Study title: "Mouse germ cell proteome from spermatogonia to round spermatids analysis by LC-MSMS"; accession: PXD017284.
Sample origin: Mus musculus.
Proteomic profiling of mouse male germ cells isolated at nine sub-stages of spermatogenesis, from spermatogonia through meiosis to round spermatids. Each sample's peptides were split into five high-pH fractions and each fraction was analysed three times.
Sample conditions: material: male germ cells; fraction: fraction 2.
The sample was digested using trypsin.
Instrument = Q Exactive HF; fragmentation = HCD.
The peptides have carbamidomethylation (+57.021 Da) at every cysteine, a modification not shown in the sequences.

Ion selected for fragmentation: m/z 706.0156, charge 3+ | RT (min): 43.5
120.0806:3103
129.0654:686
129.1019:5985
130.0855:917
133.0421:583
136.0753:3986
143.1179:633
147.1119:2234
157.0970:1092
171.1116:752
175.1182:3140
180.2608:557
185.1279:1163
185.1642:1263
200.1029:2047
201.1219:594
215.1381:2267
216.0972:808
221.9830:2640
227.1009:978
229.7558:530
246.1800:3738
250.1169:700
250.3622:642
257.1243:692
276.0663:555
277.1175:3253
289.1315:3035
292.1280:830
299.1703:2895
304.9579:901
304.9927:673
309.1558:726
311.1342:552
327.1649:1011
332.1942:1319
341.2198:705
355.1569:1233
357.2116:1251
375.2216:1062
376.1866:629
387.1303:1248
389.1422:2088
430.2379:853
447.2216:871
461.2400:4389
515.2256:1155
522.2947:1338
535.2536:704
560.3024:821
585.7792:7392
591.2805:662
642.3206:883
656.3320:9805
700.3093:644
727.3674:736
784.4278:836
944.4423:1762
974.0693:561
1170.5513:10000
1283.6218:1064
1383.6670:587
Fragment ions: 129.1019 a2 | 133.0421 imm C(cam) | 136.0753 imm Y | 143.1179 internal-AV-28 | 157.0970 b2 | 171.1116 internal-AV | 175.1182 y1 | 200.1029 internal-QA | 216.0972 internal-TN | 227.1009 internal-PE | 289.1315 internal-CK | 292.1280 internal-YQ | 299.1703 internal-QAV | 355.1569 b4-17 | 387.1303 internal-PEC | 430.2379 y4 | 515.2256 internal-PECK | 535.2536 b5 | 585.7792 y10^2 | 642.3206 y11^2 | 656.3320 y6 | 727.3674 y13^2 | 784.4278 y7 | 1170.5513 y10
First choice: VGTNYQAVIPECKPESPAR
Estimated confidence: near certain
Formula: C91H146N26O30S | Precursor mass error: -8.0 ppm | Explained intensity: 56% | Cleavages seen: 9 of 18 | Species: Mus musculus | Measured neutral mass: 2115.025 Da